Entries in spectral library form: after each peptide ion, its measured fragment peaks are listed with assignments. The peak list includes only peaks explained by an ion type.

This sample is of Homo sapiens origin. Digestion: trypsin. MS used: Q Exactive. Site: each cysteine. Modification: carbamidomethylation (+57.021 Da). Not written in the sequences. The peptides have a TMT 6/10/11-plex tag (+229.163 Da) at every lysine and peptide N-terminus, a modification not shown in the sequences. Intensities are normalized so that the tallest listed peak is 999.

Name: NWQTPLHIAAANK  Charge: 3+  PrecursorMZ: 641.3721
• 110.0716 999 immonium H
• 230.1701 383 whole tag
• 703.4307 184 y5
• 969.5390 161 b6
• 759.4007 150 b4
• 376.2752 140 y1
• 632.3926 111 y4
• 561.3547 90 y3
• 741.3894 87 b4-18
• 658.3528 84 b3
• 490.3190 70 y2
• 344.2120 69 b1
• 941.5386 64 a6
• 530.2924 61 b2
• 816.5109 50 y6
• 1106.5902 44 b7
• 1078.6019 33 a7
• 731.4023 14 a4
• 630.3530 13 a3
ID confidence: firm

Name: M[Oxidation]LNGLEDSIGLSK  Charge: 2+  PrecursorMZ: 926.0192
• 230.1702 999 whole tag
• 376.2759 244 y1
• 463.3080 184 y2
• 633.4137 151 y4
• 954.5117 136 b7-64
• 833.5315 126 y6
• 597.3564 108 b4-64
• 540.3347 98 b3-64
• 377.2051 76 b1
• 426.2914 75 b2-64
• 1041.5458 66 b8-64
• 710.4404 63 b5-64
• 576.3913 59 y3
• 948.5571 44 y7
• 839.4852 43 b6-64
• 746.4966 39 y5
• 1211.6547 26 b10-64
• 1077.5978 22 y8
• 1247.7108 20 y10
• 1059.5938 15 y8-18
ID confidence: firm

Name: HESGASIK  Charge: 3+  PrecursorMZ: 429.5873
• 376.2755 999 y1
• 367.2290 687 b1
• 230.1702 523 whole tag
• 640.3251 522 b4
• 339.2343 326 a1
• 583.3040 296 b3
• 496.2718 284 b2
• 622.3146 258 b4-18
• 565.2933 244 b3-18
• 489.3598 229 y2
• 576.3917 229 y3
• 102.0550 139 immonium E
• 711.3622 106 b5
• 683.3674 101 a5
• 468.2767 100 a2
• 780.3843 65 b6-18
• 555.3088 65 a3
• 612.3296 42 a4
• 145.0612 33 int(SG)
• 770.3984 30 a6
• 359.2491 29 y1-17
• 704.4498 29 y5
• 647.4290 28 y4
• 110.0716 26 immonium H
• 798.3937 25 b6
• 558.3809 22 y3-18
• 216.0979 20 int(SGA)
• 159.0765 15 int(AS)
• 693.3516 14 b5-18
• 478.2614 12 b2-18
ID confidence: firm

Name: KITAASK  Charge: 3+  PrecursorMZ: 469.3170
• 230.1701 999 whole tag
• 587.4288 539 b1
• 559.4329 524 a1
• 672.5167 435 a2
• 801.5588 403 b3
• 706.4296 350 y5
• 605.3812 280 y4
• 872.5970 274 b4
• 534.3454 272 y3
• 700.5123 234 b2
• 819.5141 229 y6
• 943.6332 204 b5
• 376.2752 190 y1
• 844.6008 180 a4
• 773.5661 174 a3
• 915.6406 109 a5
• 1030.6672 86 b6
• 783.5479 32 b3-18
• 173.0919 21 int(TA)
• 145.0972 18 int(TA-28)
ID confidence: firm